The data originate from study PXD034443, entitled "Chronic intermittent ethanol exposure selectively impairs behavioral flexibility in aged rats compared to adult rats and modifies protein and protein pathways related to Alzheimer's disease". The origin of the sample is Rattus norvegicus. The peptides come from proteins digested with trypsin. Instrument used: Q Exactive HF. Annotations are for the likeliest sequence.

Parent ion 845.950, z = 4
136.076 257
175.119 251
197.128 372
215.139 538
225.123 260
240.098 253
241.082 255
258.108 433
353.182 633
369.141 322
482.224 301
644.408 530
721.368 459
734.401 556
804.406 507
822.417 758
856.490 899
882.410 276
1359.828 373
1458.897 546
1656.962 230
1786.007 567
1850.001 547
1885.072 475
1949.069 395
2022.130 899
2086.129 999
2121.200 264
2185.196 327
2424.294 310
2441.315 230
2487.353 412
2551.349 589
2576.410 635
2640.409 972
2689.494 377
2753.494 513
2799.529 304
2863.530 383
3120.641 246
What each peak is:
m/z 175.119: y1
m/z 215.139: a2
m/z 225.123: b2-18
m/z 240.098: int. QE-18
m/z 258.108: int. QE
m/z 353.182: b3-18
m/z 482.224: b4-18
m/z 644.408: y6
m/z 856.490: y8
m/z 1359.828: y10
m/z 1458.897: y11
m/z 1656.962: y13-64
m/z 1786.007: y14-64
m/z 1850.001: y14
m/z 1885.072: y15-64
m/z 1949.069: y15
m/z 2022.130: y16-64
m/z 2086.129: y16
m/z 2121.200: y17-64
m/z 2185.196: y17
m/z 2424.294: y19-17
m/z 2441.315: y19
m/z 2551.349: y20-18
m/z 2576.410: y21-64
m/z 2640.409: y21
m/z 2689.494: y22-64
m/z 2753.494: y22
m/z 2863.530: y23-18
m/z 3120.641: y25-18
Possible peptides:
  ELQEQLAQQQVHVEM[Oxidation]DVAK[TMTpro]PDLTAALR [80%]
  EQLEQLAQQQVHVEM[Oxidation]DVAK[TMTpro]PDLTAALR [5%]